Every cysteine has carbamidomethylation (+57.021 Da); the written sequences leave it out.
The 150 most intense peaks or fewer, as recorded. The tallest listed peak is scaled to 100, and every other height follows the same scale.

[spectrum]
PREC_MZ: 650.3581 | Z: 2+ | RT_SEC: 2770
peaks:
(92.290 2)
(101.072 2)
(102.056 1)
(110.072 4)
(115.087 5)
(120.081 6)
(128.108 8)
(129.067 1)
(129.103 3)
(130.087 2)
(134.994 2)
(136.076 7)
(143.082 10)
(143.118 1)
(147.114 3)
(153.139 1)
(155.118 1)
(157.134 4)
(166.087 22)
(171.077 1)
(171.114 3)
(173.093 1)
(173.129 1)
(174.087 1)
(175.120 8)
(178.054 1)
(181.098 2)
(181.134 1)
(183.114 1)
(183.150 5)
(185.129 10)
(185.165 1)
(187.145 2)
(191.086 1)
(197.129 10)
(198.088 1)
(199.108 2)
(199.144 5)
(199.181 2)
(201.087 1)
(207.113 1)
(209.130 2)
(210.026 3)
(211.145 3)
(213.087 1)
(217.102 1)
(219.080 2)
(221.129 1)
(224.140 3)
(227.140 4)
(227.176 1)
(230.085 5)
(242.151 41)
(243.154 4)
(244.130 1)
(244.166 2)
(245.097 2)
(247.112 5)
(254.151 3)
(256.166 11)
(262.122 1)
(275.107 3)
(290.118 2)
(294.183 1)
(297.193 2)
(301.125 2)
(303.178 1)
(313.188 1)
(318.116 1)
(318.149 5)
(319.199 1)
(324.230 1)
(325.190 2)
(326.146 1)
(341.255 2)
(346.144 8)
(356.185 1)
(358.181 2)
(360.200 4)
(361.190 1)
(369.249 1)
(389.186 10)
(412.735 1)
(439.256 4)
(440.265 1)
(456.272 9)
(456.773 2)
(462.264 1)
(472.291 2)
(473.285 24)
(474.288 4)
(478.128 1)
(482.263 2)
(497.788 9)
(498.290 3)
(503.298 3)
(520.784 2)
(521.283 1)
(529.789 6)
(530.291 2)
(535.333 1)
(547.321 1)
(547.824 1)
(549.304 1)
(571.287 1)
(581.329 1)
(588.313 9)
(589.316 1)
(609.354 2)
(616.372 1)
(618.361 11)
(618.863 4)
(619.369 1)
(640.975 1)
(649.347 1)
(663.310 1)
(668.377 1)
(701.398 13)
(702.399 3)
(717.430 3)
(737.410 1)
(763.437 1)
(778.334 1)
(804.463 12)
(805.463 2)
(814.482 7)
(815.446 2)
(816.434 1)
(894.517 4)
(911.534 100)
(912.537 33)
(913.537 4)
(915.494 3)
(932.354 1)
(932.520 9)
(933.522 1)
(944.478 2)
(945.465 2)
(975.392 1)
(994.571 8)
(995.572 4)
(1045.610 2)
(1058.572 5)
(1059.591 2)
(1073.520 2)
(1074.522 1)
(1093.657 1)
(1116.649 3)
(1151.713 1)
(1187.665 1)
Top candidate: AAVM(ox)PLLDLGQR
Estimated confidence: 99%
Modifications: oxidation on M4
Monoisotopic mass: 1298.7017 Da
Bond coverage: 10 of 11
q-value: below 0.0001
From protein: NADH-ubiquinone oxidoreductase 24 kDa subunit, mitochondrial (FUG_LOCUS35063, A0A4U9EL48)
Residues whose order the peaks leave open: none
Annotation:
m/z 175.120: y_1
m/z 303.178: y_2
m/z 360.200: y_3
m/z 473.285: y_4
m/z 588.313: y_5
m/z 701.398: y_6
m/z 814.482: y_7
m/z 911.534: y_8
m/z 456.272: y_8++
m/z 1058.572: y_9
m/z 529.789: y_9++
m/z 143.082: b_2
m/z 242.151: b_3
m/z 389.186: b_4
m/z 571.287: y_5-NH3
m/z 994.571: y_9-CH4SO
m/z 497.788: y_9-CH4SO++
m/z 520.784: y_9-H2O++
m/z 224.140: b_3-H2O
m/z 325.190: b_4-CH4SO
m/z 763.437: b_8-CH4SO
m/z 115.087: a_2
m/z 361.190: a_4
m/z 618.361: p-CH4SO++
m/z 143.118: int. AV-CO
m/z 171.114: int. AV
m/z 183.150: int. PL-CO
m/z 199.181: int. LL-CO
m/z 211.145: int. PL
m/z 217.102: int. M(ox)P-CO
m/z 227.176: int. LL
m/z 245.097: int. M(ox)P
m/z 247.112: int. VM(ox)
m/z 318.149: int. AVM(ox)
m/z 324.230: int. PLL
m/z 358.181: int. M(ox)PL
m/z 439.256: int. PLLD
m/z 101.072: Imm-Q
m/z 243.154: b_3 iso1
m/z 456.773: y_8++ iso1
m/z 474.288: y_4 iso1
m/z 498.290: y_9-CH4SO++ iso1
m/z 521.283: y_9-H2O++ iso1
m/z 530.291: y_9++ iso1
m/z 589.316: y_5 iso1
m/z 618.863: p-CH4SO++ iso1
m/z 619.369: p-CH4SO++ iso2
m/z 702.399: y_6 iso1
m/z 912.537: y_8 iso1
m/z 913.537: y_8 iso2
m/z 995.572: y_9-CH4SO iso1

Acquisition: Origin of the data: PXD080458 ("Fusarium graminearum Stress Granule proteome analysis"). Organism: Fusarium graminearum. Sample conditions: extract: stress granule-enriched fraction. Protease for the digest: trypsin. Acquired on Q Exactive.